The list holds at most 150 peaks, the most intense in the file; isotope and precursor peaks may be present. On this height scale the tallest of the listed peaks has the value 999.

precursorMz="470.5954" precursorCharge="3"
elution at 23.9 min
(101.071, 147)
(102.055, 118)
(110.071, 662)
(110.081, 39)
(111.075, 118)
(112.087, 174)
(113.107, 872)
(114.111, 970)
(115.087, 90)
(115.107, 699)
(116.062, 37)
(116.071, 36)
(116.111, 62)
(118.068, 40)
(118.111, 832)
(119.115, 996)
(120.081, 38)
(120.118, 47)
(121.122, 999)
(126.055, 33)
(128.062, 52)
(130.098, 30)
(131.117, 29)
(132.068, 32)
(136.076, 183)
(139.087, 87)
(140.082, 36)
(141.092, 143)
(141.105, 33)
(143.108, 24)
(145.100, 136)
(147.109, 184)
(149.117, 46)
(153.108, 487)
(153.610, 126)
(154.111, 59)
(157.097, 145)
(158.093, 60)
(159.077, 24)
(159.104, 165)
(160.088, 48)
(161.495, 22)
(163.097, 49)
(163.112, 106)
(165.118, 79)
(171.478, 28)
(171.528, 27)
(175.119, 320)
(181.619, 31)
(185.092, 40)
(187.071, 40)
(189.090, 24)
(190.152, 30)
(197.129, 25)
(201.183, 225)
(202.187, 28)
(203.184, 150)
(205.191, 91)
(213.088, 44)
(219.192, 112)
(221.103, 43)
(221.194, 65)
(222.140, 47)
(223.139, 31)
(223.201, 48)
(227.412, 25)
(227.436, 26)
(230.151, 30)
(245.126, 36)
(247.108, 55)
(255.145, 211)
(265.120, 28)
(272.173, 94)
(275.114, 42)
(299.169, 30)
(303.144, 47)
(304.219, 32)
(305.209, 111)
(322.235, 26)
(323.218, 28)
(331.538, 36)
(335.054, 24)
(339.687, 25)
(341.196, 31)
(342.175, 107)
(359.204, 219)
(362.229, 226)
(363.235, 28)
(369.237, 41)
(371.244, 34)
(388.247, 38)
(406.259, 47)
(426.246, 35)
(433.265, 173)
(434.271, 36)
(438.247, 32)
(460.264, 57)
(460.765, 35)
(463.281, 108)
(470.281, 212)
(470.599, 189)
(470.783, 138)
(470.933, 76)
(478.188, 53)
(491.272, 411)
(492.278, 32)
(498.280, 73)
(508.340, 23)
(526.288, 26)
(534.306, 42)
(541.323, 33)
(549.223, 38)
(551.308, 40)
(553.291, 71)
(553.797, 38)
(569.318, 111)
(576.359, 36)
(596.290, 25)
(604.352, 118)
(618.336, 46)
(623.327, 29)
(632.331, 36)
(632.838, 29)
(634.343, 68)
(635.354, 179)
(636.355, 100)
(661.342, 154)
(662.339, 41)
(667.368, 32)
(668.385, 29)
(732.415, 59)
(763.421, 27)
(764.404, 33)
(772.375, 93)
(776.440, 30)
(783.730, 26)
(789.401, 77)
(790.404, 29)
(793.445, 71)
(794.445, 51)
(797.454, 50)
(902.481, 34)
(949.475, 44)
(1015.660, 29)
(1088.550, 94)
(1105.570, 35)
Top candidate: (+304.21)-GELQYRPSR
Certainty: near certain, 98%
Modified residues: an iTRAQ 8-plex tag on the N-terminus
Monoisotopic mass: 1408.7730 Da
Matched intensity: 54%
Measured neutral mass: 1408.764 Da
Residues the ladder does not order: Y5-R6, P7-S8
Peak labels: 121.122 reporter ion; 119.115 reporter ion; 114.111 reporter ion; 113.107 reporter ion; 118.111 reporter ion; 115.107 reporter ion; 491.272 b2; 175.119 y1; 362.229 b1; 359.204 y3; 470.599 precursor³⁺; 136.076 imm. Y; 112.087 imm. R-NH3; 661.342 y5-NH3; 101.071 imm. Q; 102.055 imm. E; 604.352 b3; 305.209 cleaved tag; 463.281 a2; 342.175 y3-NH3; 789.401 y6-NH3; 470.933 precursor³⁺ isotope; 498.280 y4-NH3; 116.111 reporter ion; 158.093 y1-NH3; 732.415 b4; 460.264 y7²⁺; 120.118 reporter ion; 618.336 b8²⁺; 662.339 y5-NH3 isotope; 245.126 y2-NH3; 576.359 a3; 460.765 y7²⁺ isotope; 902.481 y7-NH3; 492.278 b2 isotope; 341.196 y3-H2O; 790.404 y6-NH3 isotope; 363.235 b1 isotope; 526.288 b6²⁺; 339.687 y5²⁺

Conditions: The origin of the sample is Capra hircus. Experimental condition: strain: Anhui white goat; material: ovary; itraq mix: prepubertal and pubertal ovaries. Enzymatic digestion was performed using trypsin. MS used: Q Exactive HF.